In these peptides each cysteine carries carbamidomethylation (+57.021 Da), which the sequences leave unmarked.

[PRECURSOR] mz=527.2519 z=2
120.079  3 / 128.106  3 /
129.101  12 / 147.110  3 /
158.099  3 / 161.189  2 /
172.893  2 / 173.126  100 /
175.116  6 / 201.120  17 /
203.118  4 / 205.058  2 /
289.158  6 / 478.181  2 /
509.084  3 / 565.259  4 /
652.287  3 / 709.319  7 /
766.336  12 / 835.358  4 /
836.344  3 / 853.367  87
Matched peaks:
m/z 173.126: a_2
m/z 853.367: y_8
m/z 201.120: b_2
m/z 766.336: y_7
m/z 709.319: y_6
m/z 175.116: y_1
m/z 289.158: y_2
m/z 565.259: y_4
m/z 835.358: y_8-18
m/z 836.344: y_8-17
m/z 120.079: imm(F)
Proposed sequence: TVSGGSFENR
Confidence in the match: very strong, 99%
Modifications: none; Bonds covered: 6 of 9; Stretches of unproven order: T1-V2, G5-S6, F7-E8

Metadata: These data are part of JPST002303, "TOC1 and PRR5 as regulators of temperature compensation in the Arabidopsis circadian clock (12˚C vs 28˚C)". In terms of species, the sample is from Arabidopsis thaliana. Peptides were produced with trypsin as the protease. MS instrument: Orbitrap Exploris 480 | fragmentation: HCD.